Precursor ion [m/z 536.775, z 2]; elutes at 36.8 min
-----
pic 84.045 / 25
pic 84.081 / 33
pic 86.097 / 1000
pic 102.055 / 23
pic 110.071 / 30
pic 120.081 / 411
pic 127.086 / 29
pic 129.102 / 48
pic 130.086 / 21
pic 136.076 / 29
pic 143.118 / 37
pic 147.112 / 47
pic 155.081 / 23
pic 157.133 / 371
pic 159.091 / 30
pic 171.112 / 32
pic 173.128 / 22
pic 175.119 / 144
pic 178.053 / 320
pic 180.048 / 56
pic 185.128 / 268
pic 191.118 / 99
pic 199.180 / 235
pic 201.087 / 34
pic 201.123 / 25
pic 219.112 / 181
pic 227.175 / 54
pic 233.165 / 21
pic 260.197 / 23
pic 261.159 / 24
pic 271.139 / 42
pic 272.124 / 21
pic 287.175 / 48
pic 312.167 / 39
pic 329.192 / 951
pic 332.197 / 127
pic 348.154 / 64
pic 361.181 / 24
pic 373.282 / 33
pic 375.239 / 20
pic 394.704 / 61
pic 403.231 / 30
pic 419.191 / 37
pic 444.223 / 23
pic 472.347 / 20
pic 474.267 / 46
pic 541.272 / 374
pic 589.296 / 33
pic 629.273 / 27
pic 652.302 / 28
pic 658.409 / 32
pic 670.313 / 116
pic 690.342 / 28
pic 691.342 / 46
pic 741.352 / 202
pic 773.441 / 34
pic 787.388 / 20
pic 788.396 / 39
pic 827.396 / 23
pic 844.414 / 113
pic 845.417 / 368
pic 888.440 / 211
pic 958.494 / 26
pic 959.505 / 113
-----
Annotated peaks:
mz,ion
175.12,y1
329.19,y3
444.22,y4
541.27,y5
271.14,y5^2
670.31,y6
741.35,y7
185.13,b2
332.20,b3
403.23,b4
312.17,y3-NH3
652.30,y6-H2O
157.13,a2
375.24,a4
127.09,internal PG-CO
155.08,internal PG
191.12,internal FA-CO
201.09,internal AE
219.11,internal FA
233.17,internal LF-CO
261.16,internal LF
348.15,internal FAE
84.05,E-H2O immonium
86.10,L/I immonium
102.06,E immonium
120.08,F immonium
Peptide candidates:
#1 ALFAEPDPGR	very high, 99%
Mods: none | Chemical formula: C48H73N13O15 | Monoisotopic mass: 1071.5349 Da | Matched intensity: 66% | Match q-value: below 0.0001 | Source protein: Glycosyl transferase (RAM_38040, A0A9R0P4J2) | Position in protein: 328-337 | Protein's organism: Amycolatopsis mediterranei | Precursor neutral mass: 1071.535 Da | Order not shown by the fragments: A1-L2, P8-G9
Looks chimeric with: IIGPTDLADR (2+, m/z 535.80): b2 227.18, y3 361.18, y4 474.27, y5 589.30, y6 690.34, y7 787.39, y8 844.41

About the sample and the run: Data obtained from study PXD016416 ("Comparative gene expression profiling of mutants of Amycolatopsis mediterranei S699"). The sample originates from Amycolatopsis mediterranei S699. The enzyme used for digestion was trypsin. Instrument = Q Exactive.